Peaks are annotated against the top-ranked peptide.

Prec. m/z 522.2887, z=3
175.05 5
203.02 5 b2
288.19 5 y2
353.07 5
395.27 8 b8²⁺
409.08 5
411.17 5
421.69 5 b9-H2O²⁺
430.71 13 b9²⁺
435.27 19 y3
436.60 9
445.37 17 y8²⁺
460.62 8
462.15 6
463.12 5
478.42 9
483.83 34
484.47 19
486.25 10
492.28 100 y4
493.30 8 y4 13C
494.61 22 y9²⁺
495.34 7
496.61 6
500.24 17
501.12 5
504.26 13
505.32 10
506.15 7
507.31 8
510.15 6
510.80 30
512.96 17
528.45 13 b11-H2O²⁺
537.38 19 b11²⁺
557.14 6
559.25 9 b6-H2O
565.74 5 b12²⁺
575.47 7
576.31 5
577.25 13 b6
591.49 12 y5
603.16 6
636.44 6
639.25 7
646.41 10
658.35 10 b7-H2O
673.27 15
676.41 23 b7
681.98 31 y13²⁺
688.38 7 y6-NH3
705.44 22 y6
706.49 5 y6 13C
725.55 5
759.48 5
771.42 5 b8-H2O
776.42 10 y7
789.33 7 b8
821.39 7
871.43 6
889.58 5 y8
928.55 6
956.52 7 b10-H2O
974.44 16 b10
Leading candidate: AMSSTVVLANVGFLR
Posterior probability: 0.99
Modified residues: none
Elemental formula: C69H117N19O20S
Theoretical neutral mass: 1563.8443 Da
Precursor error: -0.0 ppm
Explained intensity: 55%
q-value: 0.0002
Observed mass: 1563.844 Da

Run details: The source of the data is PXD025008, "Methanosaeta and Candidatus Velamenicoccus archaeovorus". Sample details: run type: fraction series; organism: Methanosaeta and Candidatus Velamenicoccus archaeovorus (enrichment culture); material: cells; medium: methanogenic medium with limonene as carbon source; extract: 10 000 S pellet (10kS cells); fraction: gel slice 02. Proteins were proteolysed with trypsin. Note that the data were acquired on LTQ Orbitrap Velos with CID fragmentation. Fragment m/z values are accurate only to about 0.5.